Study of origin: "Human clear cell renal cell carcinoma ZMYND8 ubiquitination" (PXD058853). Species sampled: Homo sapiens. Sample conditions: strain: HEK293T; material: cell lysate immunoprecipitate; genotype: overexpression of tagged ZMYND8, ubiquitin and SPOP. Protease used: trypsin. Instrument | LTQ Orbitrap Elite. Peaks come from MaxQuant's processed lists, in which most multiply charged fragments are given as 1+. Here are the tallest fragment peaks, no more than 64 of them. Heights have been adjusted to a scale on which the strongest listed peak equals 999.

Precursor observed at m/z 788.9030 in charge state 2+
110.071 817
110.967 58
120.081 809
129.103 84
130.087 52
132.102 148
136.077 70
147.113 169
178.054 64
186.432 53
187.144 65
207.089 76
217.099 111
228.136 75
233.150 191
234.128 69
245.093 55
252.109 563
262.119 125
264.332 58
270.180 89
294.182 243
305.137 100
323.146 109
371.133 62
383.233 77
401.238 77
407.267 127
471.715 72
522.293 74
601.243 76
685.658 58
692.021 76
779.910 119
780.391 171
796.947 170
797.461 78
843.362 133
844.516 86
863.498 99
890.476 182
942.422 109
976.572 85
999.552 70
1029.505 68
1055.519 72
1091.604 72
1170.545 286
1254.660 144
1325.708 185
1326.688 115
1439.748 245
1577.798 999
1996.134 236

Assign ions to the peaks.
147.11 (y1), 294.18 (y2), 407.27 (y3), 522.29 (y4), 863.50 (y7), 976.57 (y8), 1091.60 (y9), 1254.66 (y10), 1325.71 (y11), 1439.75 (y12), 252.11 (b2), 323.15 (b3), 601.24 (b5), 843.36 (b7), 942.42 (b8), 471.72 (b8^2), 1055.52 (b9), 1170.55 (b10), 129.10 (y1-H2O), 130.09 (y1-NH3), 305.14 (b3-H2O), 779.91 (precursor-H2O^2), 780.39 (precursor-NH3^2), 110.07 (imm H), 120.08 (imm F), 136.08 (imm Y)

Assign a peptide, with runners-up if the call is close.
HNAYDLEVIDIFK, high, 99%

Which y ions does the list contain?
y1, y2, y3, y4, y7, y8, y9, y10, y11 and y12.

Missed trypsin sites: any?
No, none.

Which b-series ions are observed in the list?
b2, b3, b5, b7, b8, b9 and b10.

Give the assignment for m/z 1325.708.
The identity of the m/z 1325.708 peak is y11: the last 11 residues (AYDLEVIDIFK), charge 1+.